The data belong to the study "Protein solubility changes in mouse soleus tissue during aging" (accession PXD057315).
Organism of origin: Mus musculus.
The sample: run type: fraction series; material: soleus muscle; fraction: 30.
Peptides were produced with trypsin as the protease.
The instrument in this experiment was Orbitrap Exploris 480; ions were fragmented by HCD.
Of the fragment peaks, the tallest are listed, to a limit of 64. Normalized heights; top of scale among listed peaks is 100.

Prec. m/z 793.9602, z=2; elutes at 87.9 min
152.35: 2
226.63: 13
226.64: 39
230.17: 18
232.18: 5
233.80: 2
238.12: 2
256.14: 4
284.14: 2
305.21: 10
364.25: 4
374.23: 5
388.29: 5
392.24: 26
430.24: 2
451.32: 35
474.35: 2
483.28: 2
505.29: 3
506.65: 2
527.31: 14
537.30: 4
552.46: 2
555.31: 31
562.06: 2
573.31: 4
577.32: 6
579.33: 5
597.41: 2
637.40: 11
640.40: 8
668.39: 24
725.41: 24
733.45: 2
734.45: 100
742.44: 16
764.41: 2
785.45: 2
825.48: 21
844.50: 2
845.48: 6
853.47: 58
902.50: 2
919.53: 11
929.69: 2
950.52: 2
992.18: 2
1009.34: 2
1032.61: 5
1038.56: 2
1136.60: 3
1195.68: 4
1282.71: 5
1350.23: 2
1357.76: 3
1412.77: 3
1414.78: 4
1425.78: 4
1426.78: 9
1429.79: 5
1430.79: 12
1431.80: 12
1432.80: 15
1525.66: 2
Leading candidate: (tmtpro)-SYLGQPWK(tmtpro) - 99%
Modifications: a TMTpro tag on the N-terminus and a TMTpro tag on K8; Theoretical neutral mass: 1585.9114 Da; Intensity explained: 65%; Protein: Serine/threonine-protein kinase SBK2 (Sbk2, P0C5K1); Neutral mass: 1585.906 Da; Order taken from the database: none
Labelled peaks:
m/z 256.14: int. PW-CO
m/z 284.14: int. PW
m/z 305.21: intact tag
m/z 364.25: a1
m/z 392.24: b1
m/z 451.32: y1
m/z 527.31: a2
m/z 537.30: b2-H2O
m/z 555.31: b2
m/z 637.40: y2
m/z 640.40: a3
m/z 668.39: b3
m/z 725.41: b4
m/z 734.45: y3
m/z 785.45: p-NH3++
m/z 825.48: a5
m/z 844.50: y4-H2O
m/z 845.48: y4-NH3
m/z 853.47: b5
m/z 902.50: y5-NH3
m/z 919.53: y5
m/z 950.52: b6
m/z 1032.61: y6
m/z 1136.60: b7
m/z 1195.68: y7